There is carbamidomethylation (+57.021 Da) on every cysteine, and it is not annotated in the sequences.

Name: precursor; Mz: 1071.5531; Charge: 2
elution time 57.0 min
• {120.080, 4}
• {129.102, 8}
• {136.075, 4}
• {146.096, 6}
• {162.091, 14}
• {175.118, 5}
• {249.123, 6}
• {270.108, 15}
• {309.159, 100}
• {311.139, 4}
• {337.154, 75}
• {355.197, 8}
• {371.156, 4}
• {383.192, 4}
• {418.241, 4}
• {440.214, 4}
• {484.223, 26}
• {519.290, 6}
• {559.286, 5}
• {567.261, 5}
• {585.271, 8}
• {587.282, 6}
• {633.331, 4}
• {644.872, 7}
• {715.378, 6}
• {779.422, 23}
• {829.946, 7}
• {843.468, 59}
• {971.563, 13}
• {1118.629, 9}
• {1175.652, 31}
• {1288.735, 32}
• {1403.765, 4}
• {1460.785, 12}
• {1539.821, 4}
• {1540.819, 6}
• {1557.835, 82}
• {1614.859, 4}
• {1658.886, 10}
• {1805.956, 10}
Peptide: (+26.02)-FYFTPGDIGFKPINTSVGR
P(correct): 0.85
Modifications: an acetaldehyde adduct on the N-terminus
Bond coverage: 14 of 18
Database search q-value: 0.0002
Measured neutral mass: 2141.092 Da
Stretches of unproven order: F1-Y2, P12-I13, S16-G18
Assignments: 175.118 [y1], 418.241 [y4], 519.290 [y5], 633.331 [y6], 843.468 [y8], 971.563 [y9], 1118.629 [y10], 1175.652 [y11], 1288.735 [y12], 644.872 [y12^2], 1403.765 [y13], 1460.785 [y14], 1557.835 [y15], 779.422 [y15^2], 1658.886 [y16], 829.946 [y16^2], 1805.956 [y17], 337.154 [b2], 484.223 [b3], 585.271 [b4], 1539.821 [y15-18], 1540.819 [y15-17], 567.261 [b4-18], 146.096 [a1], 309.159 [a2], 249.123 [int(FT)], 270.108 [int(PGD)], 311.139 [int(YF)], 371.156 [int(TPGD)], 383.192 [int(PGDI)], 440.214 [int(PGDIG)], 587.282 [int(PGDIGF)], 120.080 [imm(F)], 136.075 [imm(Y)]

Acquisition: Taxonomy: Prevotella intermedia ATCC 25611 = DSM 20706. Experimental condition: strain: ATCC 25611; medium: brain-heart infusion and tryptic soy broth with hemin, vitamin K and cysteine; time: 24 h growth. The proteins underwent trypsin digestion. The mass spectrometer was Orbitrap Fusion Lumos.